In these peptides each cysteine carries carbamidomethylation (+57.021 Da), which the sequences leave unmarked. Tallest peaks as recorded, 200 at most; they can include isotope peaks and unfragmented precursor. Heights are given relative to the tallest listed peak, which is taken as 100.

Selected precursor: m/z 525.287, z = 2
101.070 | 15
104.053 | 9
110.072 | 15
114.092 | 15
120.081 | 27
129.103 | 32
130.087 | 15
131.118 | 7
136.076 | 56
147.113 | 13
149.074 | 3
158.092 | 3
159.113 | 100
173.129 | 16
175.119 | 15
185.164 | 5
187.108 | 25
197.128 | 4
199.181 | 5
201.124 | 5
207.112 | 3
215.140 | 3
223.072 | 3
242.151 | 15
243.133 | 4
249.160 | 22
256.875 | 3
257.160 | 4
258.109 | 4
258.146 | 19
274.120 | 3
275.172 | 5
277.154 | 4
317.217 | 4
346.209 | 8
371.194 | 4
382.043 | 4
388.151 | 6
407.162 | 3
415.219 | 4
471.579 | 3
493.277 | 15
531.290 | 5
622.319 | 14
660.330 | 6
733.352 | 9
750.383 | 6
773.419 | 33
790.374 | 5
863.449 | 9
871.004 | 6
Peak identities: 147.113 y1 +K, 275.172 y2 +Q, 346.209 y3 +A, 493.277 y4 +F, 622.319 y5 +E, 750.383 y6 +Q, 187.108 b2 +SV, 129.103 y1-H2O, 130.087 y1-NH3, 257.160 y2-H2O, 258.146 y2-NH3, 733.352 y6-NH3, 159.113 a2, 242.151 int LQ, 258.109 int QE, 371.194 int LQE, 101.070 immonium Q, 120.081 immonium F
ID: SVLQEFAQK
Assignment confidence: 99%
Competing matches: nothing close
Formula: C47H76N12O15 | Cleavages seen: 7 of 8 | Residues whose order the peaks leave open: S1-V2

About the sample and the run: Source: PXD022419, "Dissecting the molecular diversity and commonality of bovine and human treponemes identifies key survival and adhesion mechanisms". The sample: organism: Treponema pedis; material: cell pellet. The peptides come from proteins digested with trypsin. Spectra were acquired on Q Exactive.